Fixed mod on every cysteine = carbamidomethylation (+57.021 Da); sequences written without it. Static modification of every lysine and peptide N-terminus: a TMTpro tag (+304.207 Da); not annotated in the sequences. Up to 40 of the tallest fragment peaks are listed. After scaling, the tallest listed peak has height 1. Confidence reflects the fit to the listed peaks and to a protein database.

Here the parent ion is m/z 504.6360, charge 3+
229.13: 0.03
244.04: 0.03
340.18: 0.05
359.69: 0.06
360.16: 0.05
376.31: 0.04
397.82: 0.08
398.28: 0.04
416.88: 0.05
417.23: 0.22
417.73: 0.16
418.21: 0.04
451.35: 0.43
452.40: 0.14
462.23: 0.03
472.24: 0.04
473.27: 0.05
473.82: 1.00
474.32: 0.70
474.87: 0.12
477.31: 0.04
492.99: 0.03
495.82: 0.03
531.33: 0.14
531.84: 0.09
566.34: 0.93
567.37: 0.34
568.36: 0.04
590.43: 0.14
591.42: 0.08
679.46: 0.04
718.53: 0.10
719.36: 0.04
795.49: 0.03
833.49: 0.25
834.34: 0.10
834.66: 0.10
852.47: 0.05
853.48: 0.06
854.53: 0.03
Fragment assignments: b4++ at 359.69 | b1 at 376.31 | y4++ at 397.82 | b5++ at 417.23 | y1 at 451.35 | y1 M+1 at 452.40 | b6++ at 473.82 | b2 at 477.31 | b7++ at 531.33 | y2 at 566.34 | y2 M+1 at 567.37 | b3 at 590.43 | y3 at 679.46 | b4 at 718.53 | b4 M+1 at 719.36 | b5 at 833.49 | b5 M+1 at 834.34
Rank 1: ATIQDLDK
Assignment confidence: 0.99
Molecular formula: C54[13C]14H116N12[15N]4O21
Error: +0.6 ppm
Share of listed intensity explained: 68%
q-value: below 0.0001
Organism: Streptomyces formicae
Neutral mass: 1510.886 Da
Order not fixed by the main ion series: none

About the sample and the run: The sample analysed here came from Streptomyces formicae. Recorded for this sample: material: whole-cell biomass; medium: SFM agar; time: 5 days growth. Digestion enzyme: trypsin. The measurements used Orbitrap Eclipse as the mass spectrometer and CID for fragmentation. Fragment masses are of low resolution, good to about 0.5 m/z.